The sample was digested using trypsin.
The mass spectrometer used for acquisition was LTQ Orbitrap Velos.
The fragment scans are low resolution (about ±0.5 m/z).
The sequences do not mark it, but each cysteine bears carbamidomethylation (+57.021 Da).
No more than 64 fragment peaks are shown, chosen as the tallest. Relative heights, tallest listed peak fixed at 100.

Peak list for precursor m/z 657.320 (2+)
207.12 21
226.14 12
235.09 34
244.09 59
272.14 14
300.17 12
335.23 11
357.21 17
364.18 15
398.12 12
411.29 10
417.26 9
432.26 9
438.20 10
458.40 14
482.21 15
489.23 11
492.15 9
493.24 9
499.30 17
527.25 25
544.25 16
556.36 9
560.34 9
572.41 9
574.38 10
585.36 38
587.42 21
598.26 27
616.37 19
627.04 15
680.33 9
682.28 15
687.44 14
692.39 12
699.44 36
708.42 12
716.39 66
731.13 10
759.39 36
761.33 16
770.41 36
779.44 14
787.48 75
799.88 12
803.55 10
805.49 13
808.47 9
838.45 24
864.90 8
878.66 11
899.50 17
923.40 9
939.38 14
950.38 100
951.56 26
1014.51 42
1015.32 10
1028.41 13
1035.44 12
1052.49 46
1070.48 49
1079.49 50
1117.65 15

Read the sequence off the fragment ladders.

The precursor sits at m/z 657.320 with charge 2+, so the neutral mass is 1312.625 Da.

y ladder, starting at 19.018 for water plus a proton, read from the C-terminus:
y2 244.09: +225.07 = a gap consistent with K/Q + P
y3 357.21: +113.12 = L/I
y4 458.40: +101.19 = T
y5 587.42: +129.02 = E
y6 716.39: +128.97 = E
y7 787.48: +71.09 = A
y8 950.38: +162.90 = Y
y9 1079.49: +129.11 = E
The gap from the last y ion to the whole peptide (MH+) is 234.14, which corresponds to a gap consistent with A + Y, or F + S, or H + P, or M(+15.99) + S

Reading the b ions from the N-terminus, with a proton (1.007) as the start:
b2 235.09: +234.08 = a gap consistent with A + Y, or F + S, or H + P, or M(+15.99) + S
b3 364.18: +129.09 = E
b4 527.25: +163.07 = Y
b5 598.26: +71.01 = A
b(n) 1070.48: +472.22 = an open gap
MH+ - H2O - last b ion: 225.14 = a gap consistent with K/Q + P

Result: [234.08]EYAEETL[225.07], incomplete where a mass is shown. Leu and Ile weigh the same, so both are written L.

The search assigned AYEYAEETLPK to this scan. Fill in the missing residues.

234.08 Da is AY, whose residues add up to 234.100.
225.07 Da is PK, whose residues add up to 225.148.
The peptide's calculated mass is 1312.619 Da.

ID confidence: 0.99
Fragment matches:
207.12: a2
226.14: y2-H2O
235.09: b2
244.09: y2
357.21: y3
364.18: b3
458.40: y4
499.30: a4
527.25: b4
587.42: y5
598.26: b5
716.39: y6
770.41: y7-NH3
787.48: y7
939.38: b8-H2O
950.38: y8
951.56: y8 isotope
1052.49: b9-H2O
1070.48: b9
1079.49: y9